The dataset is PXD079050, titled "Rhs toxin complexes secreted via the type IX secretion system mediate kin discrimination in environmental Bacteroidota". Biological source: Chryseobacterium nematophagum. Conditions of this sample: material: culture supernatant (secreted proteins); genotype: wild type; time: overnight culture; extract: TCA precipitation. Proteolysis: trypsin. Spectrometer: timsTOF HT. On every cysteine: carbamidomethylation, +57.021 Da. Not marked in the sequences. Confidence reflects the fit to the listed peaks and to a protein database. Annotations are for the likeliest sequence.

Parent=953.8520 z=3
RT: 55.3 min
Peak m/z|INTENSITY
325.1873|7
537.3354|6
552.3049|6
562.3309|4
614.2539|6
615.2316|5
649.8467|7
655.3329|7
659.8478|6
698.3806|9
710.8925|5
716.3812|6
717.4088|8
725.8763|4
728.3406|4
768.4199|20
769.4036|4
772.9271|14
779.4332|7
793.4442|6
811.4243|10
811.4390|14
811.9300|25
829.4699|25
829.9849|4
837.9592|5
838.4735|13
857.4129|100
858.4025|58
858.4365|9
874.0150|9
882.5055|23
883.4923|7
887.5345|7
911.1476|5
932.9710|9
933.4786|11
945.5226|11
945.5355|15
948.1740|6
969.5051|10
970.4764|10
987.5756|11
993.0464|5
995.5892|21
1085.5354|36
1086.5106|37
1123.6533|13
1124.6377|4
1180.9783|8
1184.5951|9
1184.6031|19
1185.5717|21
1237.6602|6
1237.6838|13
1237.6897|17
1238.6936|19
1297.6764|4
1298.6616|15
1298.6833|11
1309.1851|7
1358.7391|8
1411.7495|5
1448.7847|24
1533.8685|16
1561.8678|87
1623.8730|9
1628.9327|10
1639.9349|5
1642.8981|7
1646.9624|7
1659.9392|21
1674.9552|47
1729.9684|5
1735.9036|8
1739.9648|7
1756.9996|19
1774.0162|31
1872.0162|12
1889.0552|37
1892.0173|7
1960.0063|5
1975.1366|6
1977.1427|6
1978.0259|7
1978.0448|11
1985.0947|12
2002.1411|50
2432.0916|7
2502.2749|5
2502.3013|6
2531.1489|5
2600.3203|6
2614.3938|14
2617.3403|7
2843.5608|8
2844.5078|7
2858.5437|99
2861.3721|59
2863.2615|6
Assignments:
  1561.8678 b(14)
  858.4025 y(7)
  2002.1411 b(18)
  1674.9552 b(15)
  1889.0552 b(17)
  1086.5106 y(9)
  1774.0162 b(16)
  811.9300 y(14)(2+)
  829.4699 b(15)-NH3(2+)
  1448.7847 b(13)
  882.5055 b(8)
  995.5892 b(9)
  1185.5717 y(10)
  1756.9996 b(16)-NH3
  1238.6936 b(11) 13C
  1237.6897 b(11)
  1533.8685 a(14)
  1298.6616 y(11)
  772.9271 b(14)-NH3(2+)
  1123.6533 b(10)
  1872.0162 b(17)-NH3
  1985.0947 b(18)-NH3
  933.4786 y(16)(2+) 13C
  698.3806 b(6)
  932.9710 y(16)(2+)
  649.8467 y(11)(2+)
  1978.0259 y(17)
  1646.9624 a(15)
  325.1873 int PNL
  948.1740 precursor-NH3(3+)
  716.3812 b(13)-NH3(2+)
  2600.3203 y(23)-H2O
  537.3354 int PNLLV
  1411.7495 y(12)
  993.0464 b(18)-NH3(2+)
  1960.0063 y(17)-H2O
  562.3309 b(10)(2+)
Rank 1: IKNLNDALIQNPNLLVDIPCN[+0.9840]ELPK
Est. probability: 80%
Close rivals: anything else 20%